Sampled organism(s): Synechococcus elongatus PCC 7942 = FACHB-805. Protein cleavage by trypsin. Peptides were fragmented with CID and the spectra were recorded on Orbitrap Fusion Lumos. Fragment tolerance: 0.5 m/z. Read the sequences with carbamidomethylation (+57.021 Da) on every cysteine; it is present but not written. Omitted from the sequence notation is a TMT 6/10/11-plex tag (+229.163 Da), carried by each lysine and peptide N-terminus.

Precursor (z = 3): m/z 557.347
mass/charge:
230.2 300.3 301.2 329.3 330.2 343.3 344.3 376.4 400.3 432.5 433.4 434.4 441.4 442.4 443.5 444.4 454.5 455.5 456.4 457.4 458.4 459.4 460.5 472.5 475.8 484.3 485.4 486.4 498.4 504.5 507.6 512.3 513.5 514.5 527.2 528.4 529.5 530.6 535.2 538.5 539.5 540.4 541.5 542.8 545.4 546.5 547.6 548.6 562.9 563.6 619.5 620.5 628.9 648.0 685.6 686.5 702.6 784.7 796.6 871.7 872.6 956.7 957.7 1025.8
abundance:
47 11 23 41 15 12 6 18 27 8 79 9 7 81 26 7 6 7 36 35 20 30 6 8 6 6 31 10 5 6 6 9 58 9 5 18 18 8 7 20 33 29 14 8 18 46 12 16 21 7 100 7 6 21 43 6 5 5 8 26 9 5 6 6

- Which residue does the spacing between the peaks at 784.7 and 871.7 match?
  Between the peaks lies a gap of 87.0, matching serine (S), for which the residue mass is 87.0.

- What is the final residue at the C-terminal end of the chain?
  It is lysine (K).

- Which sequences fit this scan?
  {"IVVQDSPGVIGK": "99%"}

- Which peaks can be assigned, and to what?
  {"343.3": "b1+", "376.4": "y1+", "400.3": "y6++", "433.4": "y2+", "434.4": "y2+ M+1", "442.4": "b2+", "443.5": "b2+ M+1", "504.5": "b8-H2O++", "513.5": "a3+ or b8++", "528.4": "y3-H2O+", "546.5": "y3+", "547.6": "y3+ M+1", "562.9": "b9++", "619.5": "b10++", "648.0": "b11++", "702.6": "y5+", "784.7": "b5+", "871.7": "b6+", "872.6": "b6+ M+1", "1025.8": "b8+"}